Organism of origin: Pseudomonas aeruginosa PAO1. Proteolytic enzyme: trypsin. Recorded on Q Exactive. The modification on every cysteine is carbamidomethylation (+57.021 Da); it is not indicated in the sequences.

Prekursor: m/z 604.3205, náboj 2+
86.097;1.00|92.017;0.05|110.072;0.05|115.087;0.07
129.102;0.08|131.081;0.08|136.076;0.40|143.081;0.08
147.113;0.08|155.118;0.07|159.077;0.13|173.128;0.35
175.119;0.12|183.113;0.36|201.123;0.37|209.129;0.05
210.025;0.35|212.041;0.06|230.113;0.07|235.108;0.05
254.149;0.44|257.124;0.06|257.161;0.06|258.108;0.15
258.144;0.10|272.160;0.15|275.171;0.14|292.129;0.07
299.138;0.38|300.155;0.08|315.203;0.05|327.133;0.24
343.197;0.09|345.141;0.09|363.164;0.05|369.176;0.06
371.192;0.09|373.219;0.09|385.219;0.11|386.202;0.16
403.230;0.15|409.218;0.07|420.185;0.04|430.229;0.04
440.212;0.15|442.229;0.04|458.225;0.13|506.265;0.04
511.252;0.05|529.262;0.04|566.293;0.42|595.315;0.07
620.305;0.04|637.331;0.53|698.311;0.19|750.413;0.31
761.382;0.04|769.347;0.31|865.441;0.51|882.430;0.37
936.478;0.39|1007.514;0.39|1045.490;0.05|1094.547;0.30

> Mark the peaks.
y1+ at 147.11 | y2+ at 275.17 | y3+ at 403.23 | y4+ at 566.29 | y5+ at 637.33 | y6+ at 750.41 | y7+ at 865.44 | y8+ at 936.48 | y9+ at 1007.51 | y10+ at 1094.55 | b2+ at 201.12 | b3+ at 272.16 | b4+ at 343.20 | b5+ at 458.23 | y1-H2O+ at 129.10 | y2-H2O+ at 257.16 | y2-NH3+ at 258.14 | y3-H2O+ at 385.22 | y3-NH3+ at 386.20 | y5-NH3+ at 620.31 | b2-H2O+ at 183.11 | b3-H2O+ at 254.15 | b5-H2O+ at 440.21 | a2+ at 173.13 | a4+ at 315.20 | a5+ at 430.23 | parent-H2O++ at 595.32 | int(AA-CO) at 115.09 | int(SA-CO) at 131.08 | int(AA) at 143.08 | int(SA) at 159.08 | int(SAA) at 230.11 | int(AY) at 235.11 | int(QQ) at 257.12 | int(AAD) at 258.11 | int(YQ) at 292.13 | int(ADL) at 300.16 | int(SAAD) at 345.14 | int(AYQ) at 363.16 | int(AADL) at 371.19 | int(YQQ) at 420.19 | imm. L/I at 86.10 | imm. Y at 136.08

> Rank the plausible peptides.
LSAADLAYQQK
Certainty: very strong

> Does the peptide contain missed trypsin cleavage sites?
There are none.

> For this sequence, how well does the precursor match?
Error in ppm: +1.7 (calculated m/z 604.3195).

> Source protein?
Penicillin-binding protein activator (PA4423, Q9HVZ2), residues 59 to 69.